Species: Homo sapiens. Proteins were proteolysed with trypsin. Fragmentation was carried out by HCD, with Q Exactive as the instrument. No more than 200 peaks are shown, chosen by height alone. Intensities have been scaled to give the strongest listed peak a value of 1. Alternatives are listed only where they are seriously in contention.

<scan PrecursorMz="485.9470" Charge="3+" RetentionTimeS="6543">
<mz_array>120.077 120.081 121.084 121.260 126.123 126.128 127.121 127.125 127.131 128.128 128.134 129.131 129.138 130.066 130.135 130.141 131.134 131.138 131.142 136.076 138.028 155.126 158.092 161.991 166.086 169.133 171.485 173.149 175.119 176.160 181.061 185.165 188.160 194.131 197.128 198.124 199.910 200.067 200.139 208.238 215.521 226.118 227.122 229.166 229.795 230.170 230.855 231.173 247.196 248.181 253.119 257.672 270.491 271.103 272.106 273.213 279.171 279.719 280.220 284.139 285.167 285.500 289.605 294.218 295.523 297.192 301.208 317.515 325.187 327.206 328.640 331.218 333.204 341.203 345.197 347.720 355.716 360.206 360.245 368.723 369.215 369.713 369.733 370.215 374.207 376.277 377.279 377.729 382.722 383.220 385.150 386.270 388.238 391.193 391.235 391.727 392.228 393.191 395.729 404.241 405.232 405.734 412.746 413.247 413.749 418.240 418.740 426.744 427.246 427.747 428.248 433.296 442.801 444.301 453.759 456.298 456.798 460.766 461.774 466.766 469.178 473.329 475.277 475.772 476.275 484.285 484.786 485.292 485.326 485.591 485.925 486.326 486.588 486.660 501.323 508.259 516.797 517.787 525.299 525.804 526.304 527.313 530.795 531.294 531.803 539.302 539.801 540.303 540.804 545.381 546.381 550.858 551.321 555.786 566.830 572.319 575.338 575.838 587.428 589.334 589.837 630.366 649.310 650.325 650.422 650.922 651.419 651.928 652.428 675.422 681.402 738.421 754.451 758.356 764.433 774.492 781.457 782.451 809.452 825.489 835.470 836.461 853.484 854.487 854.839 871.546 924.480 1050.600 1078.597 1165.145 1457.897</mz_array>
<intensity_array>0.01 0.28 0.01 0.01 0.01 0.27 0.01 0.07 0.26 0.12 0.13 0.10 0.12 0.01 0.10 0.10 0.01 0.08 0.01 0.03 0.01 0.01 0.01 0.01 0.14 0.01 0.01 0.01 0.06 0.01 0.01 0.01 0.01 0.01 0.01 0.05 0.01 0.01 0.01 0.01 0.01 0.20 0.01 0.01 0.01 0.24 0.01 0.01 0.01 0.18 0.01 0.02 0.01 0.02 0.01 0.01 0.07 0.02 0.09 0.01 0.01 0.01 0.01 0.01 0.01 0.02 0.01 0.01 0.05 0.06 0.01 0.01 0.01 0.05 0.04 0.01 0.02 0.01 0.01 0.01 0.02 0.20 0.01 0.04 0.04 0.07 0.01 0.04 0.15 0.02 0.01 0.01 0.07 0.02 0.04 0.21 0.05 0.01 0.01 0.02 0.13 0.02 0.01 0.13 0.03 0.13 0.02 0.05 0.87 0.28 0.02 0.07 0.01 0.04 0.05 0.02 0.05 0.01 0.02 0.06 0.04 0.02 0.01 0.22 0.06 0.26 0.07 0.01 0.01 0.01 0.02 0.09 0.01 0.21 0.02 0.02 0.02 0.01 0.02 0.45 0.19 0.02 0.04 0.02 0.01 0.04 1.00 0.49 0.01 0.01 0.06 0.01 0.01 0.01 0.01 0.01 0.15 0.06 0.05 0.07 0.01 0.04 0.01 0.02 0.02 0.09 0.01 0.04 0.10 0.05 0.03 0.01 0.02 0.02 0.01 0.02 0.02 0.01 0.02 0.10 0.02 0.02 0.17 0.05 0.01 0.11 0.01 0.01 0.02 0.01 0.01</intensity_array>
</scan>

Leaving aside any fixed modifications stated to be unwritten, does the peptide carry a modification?
Yes, record a TMT 6/10/11-plex tag on the N-terminus.

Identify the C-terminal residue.
F, that is, phenylalanine.

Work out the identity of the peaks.
166.086  y1
279.171  y2
386.270  b1
681.402  b4
341.203  b4^2
782.451  b5
391.727  b5^2
853.484  b6
427.246  b6^2
475.772  b7^2
1078.597  b8
539.801  b8^2
589.334  b9^2
764.433  b5-18
382.722  b5-18^2
835.470  b6-18
836.461  b6-17
418.240  b6-18^2
466.766  b7-18^2
530.795  b8-18^2
754.451  a5
825.489  a6
1050.600  a8
198.124  internal PQ-28
226.118  internal PQ
325.187  internal PQV
120.081  F immonium
230.170  whole tag
126.123  reporter ion
126.128  reporter ion
127.121  reporter ion
127.125  reporter ion
127.131  reporter ion
128.128  reporter ion
128.134  reporter ion
129.131  reporter ion
129.138  reporter ion
130.135  reporter ion
130.141  reporter ion
131.134  reporter ion
131.138  reporter ion
131.142  reporter ion
121.084  F immonium+i
227.122  internal PQ+i
231.173  whole tag+i
383.220  b5-18^2+i
392.228  b5^2+i
418.740  b6-18^2+i
427.747  b6^2+i
428.248  b6^2+2i
476.275  b7^2+i
531.294  b8-18^2+i
540.303  b8^2+i
540.804  b8^2+2i
589.837  b9^2+i
854.487  b6+i

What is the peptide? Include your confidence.
[TMT6plex]-RASHTAPQVLF
Confidence: almost certain, 99%